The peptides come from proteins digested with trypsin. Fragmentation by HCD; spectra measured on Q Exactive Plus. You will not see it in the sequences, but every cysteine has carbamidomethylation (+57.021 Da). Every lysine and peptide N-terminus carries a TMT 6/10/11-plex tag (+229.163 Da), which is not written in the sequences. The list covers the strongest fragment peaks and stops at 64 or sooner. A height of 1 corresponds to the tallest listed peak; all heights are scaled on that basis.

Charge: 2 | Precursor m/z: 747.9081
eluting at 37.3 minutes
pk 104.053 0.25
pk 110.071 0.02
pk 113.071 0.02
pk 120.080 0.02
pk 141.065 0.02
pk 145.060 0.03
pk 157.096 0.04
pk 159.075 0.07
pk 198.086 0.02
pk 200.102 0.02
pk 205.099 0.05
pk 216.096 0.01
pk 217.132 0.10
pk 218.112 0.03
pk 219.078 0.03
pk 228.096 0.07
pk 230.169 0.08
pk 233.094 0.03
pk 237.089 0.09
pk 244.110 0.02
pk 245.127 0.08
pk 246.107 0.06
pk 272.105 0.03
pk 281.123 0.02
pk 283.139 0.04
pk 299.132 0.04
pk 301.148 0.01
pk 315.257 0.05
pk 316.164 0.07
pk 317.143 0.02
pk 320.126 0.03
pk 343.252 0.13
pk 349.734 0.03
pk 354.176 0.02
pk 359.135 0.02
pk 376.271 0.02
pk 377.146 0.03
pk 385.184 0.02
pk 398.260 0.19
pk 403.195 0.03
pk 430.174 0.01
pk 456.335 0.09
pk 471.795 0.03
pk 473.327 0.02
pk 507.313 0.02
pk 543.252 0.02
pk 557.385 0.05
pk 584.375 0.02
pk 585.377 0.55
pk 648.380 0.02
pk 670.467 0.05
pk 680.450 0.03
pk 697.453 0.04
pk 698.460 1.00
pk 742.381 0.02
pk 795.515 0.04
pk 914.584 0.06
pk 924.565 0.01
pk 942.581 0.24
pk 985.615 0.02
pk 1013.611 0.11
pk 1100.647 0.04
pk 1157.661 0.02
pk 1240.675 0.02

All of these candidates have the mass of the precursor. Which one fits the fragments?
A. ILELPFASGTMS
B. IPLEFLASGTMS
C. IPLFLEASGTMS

Choice A, ILELPFASGTMS.

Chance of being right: 0.99
Fragment assignments: 104.053 -> Imm-M | 120.080 -> Imm-F | 141.065 -> internal AS-H2O | 145.060 -> internal SG | 159.075 -> internal AS | 198.086 -> internal ASG-H2O | 205.099 -> internal TM-CO | 216.096 -> internal ASG | 217.132 -> internal PF-CO | 219.078 -> y2-H2O | 228.096 -> internal SGT-H2O | 230.169 -> intact tag | 233.094 -> internal TM | 237.089 -> y2 | 245.127 -> internal PF | 246.107 -> internal SGT | 315.257 -> a1 | 316.164 -> internal PFA | 317.143 -> internal ASGT | 320.126 -> y3-H2O | 343.252 -> b1 | 377.146 -> y4-H2O | 403.195 -> internal PFAS | 456.335 -> b2 | 557.385 -> a3 | 585.377 -> b3 | 670.467 -> a4 | 680.450 -> b4-H2O | 698.460 -> b4 | 795.515 -> b5 | 914.584 -> a6 | 924.565 -> b6-H2O | 942.581 -> b6 | 985.615 -> a7 | 1013.611 -> b7 | 1100.647 -> b8 | 1157.661 -> b9